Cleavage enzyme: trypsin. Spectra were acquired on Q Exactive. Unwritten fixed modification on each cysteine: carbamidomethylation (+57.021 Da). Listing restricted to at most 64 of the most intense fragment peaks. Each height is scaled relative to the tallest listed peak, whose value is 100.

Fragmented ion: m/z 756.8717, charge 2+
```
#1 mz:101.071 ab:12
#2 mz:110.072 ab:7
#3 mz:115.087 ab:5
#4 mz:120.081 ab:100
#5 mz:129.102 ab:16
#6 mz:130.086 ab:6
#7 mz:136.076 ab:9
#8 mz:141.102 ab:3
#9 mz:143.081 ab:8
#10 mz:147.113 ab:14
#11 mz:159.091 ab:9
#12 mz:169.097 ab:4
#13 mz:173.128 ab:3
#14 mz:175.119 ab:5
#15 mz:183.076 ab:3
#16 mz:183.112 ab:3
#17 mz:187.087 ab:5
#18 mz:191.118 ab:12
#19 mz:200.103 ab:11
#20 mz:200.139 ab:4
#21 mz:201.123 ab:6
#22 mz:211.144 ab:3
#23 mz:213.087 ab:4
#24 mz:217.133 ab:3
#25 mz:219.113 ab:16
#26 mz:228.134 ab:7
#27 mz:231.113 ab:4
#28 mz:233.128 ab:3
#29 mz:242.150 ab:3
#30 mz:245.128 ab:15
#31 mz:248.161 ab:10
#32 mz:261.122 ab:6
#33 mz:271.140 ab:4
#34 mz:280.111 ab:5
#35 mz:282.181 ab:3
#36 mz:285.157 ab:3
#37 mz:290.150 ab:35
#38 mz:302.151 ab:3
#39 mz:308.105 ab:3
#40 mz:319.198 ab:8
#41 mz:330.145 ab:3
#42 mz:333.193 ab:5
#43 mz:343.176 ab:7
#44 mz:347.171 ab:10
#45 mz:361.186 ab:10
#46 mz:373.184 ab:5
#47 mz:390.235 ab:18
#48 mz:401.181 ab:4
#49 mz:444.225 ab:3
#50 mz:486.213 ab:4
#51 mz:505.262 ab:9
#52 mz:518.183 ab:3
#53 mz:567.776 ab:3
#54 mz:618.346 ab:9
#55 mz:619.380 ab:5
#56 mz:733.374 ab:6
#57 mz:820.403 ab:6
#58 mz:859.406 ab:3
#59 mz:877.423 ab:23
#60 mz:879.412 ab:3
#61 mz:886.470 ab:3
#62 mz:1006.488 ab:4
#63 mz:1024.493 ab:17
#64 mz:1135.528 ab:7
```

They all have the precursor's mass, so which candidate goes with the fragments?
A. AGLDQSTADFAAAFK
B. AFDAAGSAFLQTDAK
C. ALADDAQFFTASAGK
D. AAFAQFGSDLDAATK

D. The number of matched b and y ions is 2 for A, 2 for B, 2 for C and 13 for D.

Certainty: 0.99
Fragment matches: 147.113 is y1 | 248.161 is y2 | 319.198 is y3 | 390.235 is y4 | 505.262 is y5 | 618.346 is y6 | 733.374 is y7 | 820.403 is y8 | 877.423 is y9 | 1024.493 is y10 | 143.081 is b2 | 290.150 is b3 | 361.186 is b4 | 129.102 is y1-H2O | 130.086 is y1-NH3 | 1006.488 is y10-H2O | 1135.528 is y11-NH3 | 567.776 is y11-H2O++ | 343.176 is b4-H2O | 115.087 is a2 | 333.193 is a4 | 191.118 is internal AF-CO | 200.103 is internal AQ | 219.113 is internal AF | 347.171 is internal FAQ | 101.071 is imm(Q) | 120.081 is imm(F)